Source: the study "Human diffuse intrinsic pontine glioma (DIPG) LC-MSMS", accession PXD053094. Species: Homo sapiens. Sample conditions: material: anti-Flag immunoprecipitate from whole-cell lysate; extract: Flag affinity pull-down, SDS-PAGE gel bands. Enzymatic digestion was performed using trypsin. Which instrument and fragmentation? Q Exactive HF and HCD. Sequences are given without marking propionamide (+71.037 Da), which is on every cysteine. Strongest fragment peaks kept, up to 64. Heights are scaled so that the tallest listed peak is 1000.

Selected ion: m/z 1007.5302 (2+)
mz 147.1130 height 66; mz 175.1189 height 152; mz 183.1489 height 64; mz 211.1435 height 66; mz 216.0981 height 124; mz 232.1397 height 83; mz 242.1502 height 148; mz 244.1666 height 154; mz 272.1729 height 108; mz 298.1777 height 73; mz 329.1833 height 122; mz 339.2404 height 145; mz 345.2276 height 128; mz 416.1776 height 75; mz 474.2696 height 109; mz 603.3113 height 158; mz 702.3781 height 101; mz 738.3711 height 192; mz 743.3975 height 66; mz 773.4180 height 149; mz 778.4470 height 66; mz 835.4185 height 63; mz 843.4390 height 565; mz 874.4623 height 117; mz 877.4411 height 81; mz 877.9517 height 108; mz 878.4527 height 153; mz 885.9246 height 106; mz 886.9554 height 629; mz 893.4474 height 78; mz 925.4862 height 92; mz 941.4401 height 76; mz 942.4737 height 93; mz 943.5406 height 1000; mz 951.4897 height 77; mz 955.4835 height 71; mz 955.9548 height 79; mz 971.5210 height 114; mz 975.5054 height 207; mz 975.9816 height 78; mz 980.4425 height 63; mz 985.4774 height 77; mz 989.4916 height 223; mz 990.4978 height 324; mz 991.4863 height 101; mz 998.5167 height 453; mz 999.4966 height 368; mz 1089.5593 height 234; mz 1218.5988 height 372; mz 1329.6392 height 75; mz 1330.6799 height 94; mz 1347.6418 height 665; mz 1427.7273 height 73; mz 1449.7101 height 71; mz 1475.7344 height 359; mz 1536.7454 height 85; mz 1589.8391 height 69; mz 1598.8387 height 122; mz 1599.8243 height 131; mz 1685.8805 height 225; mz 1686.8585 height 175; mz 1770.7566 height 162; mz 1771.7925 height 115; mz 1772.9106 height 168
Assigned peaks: y1 = 175.12 | int. PI-CO = 183.15 | int. PI = 211.14 | int. QS = 216.10 | y2 = 232.14 | b2 = 242.15 | int. SPI = 298.18 | b3 = 329.18 | int. PIK = 339.24 | y3 = 345.23 | y4 = 474.27 | y5 = 603.31 | y6 = 702.38 | y13(2+) = 738.37 | y7 = 773.42 | b7-H2O = 778.45 | b15(2+) = 835.42 | y15(2+) = 843.44 | y8 = 874.46 | y16-H2O(2+) = 877.95 | y16-NH3(2+) = 878.45 | y16(2+) = 886.96 | y17-NH3(2+) = 942.47 | y9 = 975.51 | precursor-H2O(2+) = 998.52 | y10 = 1089.56 | y11 = 1218.60 | y12-H2O = 1329.64 | y12 = 1347.64 | y13 = 1475.73 | y15 = 1685.88 | y16 = 1772.91
Likeliest peptide: LQSPIKEENTTAVEEIGR
Match probability: 0.99
Modifications: none
Precursor mass error: +4.0 ppm
Matched intensity: 58%
Source protein: MAP3K12-binding inhibitory protein 1 (MBIP, Q9NS73)
Protein positions: 89-106
Protein's organism: Homo sapiens